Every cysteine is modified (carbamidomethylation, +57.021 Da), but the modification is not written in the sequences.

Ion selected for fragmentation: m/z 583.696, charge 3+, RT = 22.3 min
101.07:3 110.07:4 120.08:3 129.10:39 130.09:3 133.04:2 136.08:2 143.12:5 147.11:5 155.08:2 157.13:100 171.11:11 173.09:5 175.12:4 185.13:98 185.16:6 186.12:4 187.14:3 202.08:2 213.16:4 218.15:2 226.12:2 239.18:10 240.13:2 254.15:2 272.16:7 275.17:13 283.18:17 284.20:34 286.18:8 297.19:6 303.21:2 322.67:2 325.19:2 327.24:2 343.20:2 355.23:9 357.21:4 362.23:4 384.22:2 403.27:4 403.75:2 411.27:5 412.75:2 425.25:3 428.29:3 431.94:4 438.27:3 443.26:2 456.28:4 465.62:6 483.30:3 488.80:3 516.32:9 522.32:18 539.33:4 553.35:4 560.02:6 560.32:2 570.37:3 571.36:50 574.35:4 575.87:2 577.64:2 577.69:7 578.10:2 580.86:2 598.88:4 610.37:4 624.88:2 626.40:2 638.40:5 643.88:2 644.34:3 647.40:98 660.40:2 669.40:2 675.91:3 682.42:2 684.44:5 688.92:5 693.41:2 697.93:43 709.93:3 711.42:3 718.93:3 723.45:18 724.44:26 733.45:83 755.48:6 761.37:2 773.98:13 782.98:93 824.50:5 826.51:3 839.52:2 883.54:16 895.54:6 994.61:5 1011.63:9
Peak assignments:
147.11 y1+ +K
218.15 y2+ +A
275.17 y3+ +G
403.27 y4+ +K
571.36 y6+ +PA
286.18 y6++
684.44 y7+ +I
755.48 y8+ +A
826.51 y9+ +A
883.54 y10+ +G
1011.63 y11+ +K
570.37 y12++ +K
598.88 y13++ +G
647.40 y14++ +P
697.93 y15++ +T
733.45 y16++ +A
782.98 y17++ +V
522.32 y17+++
839.52 y18++ +L
560.02 y18+++
185.13 b2+ +AL
284.20 b3+ +V
355.23 b4+ +A
456.28 b5+ +T
994.61 b11+
129.10 y1-H2O+
130.09 y1-NH3+
688.92 y15-H2O++
724.44 y16-H2O++
773.98 y17-H2O++
438.27 b5-H2O+
488.80 b11-H2O++
580.86 b13-H2O++
157.13 a2+
327.24 a4+
428.29 a5+
577.69 parent-H2O+++
143.12 int. VA-CO
155.08 int. PG
171.11 int. VA
173.09 int. AT
185.16 int. LV-CO
186.12 int. GK
213.16 int. LV
254.15 int. VAT-H2O
272.16 int. VAT
283.18 int. PGK
297.19 int. PAK
384.22 int. TPGK
411.27 int. PGKK
425.25 int. PAKGA
539.33 int. PGKKGA
Rank 1: ALVATPGKKGAAIPAKGAK
Estimated probability: 99%
Formula: C79H141N23O21
Share of listed intensity explained: 84%
Bond coverage: 17 of 18
Source protein: Nucleolin (NCL, P19338)
Residues: 117-135
Taxon: Homo sapiens
Neutral mass: 1748.066 Da

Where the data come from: The specimen is from Homo sapiens. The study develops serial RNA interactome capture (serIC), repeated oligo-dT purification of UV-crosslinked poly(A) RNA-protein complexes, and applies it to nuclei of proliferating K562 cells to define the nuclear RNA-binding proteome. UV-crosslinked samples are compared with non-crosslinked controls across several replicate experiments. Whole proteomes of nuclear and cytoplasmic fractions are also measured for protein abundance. Sample details: strain: K562; material: cytoplasmic fraction; extract: total protein; method: nanoLC-MS/MS Q Exactive Plus, data-dependent; fraction: unfractionated. Proteins were digested with trypsin. Note that fragmentation was by HCD.